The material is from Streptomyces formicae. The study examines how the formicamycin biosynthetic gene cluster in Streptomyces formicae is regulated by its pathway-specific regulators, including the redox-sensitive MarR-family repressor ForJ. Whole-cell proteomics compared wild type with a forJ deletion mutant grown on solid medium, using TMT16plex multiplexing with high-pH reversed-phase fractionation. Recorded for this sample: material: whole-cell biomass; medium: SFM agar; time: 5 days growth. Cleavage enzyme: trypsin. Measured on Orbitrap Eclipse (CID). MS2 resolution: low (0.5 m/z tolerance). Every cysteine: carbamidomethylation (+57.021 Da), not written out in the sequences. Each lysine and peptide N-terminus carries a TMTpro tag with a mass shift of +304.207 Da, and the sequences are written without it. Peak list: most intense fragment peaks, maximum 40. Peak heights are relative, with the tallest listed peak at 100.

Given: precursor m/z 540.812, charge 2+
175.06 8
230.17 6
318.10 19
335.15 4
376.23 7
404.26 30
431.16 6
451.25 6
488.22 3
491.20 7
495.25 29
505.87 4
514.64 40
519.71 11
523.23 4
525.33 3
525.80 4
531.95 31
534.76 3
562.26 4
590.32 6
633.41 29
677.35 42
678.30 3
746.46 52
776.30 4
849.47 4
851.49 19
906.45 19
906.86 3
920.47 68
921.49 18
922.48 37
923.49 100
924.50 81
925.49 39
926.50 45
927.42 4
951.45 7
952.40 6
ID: VSAAICR (confidence 99%)
Elemental formula: C39[13C]7H82N12[15N]2O13S; Bonds covered: 6 of 6; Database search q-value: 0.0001; Neutral mass: 1079.609 Da; Residues the ladder does not order: none
Fragment matches:
ion	m/z
b5	746.46
y6	677.35
p-H2O++	531.95
b1	404.26
b4	633.41
b6	906.45
y2-NH3	318.10
y1	175.06
a1	376.23
b2	491.20
y3-NH3	431.16
y5	590.32
b3	562.26
y2	335.15
y6 isotope	678.30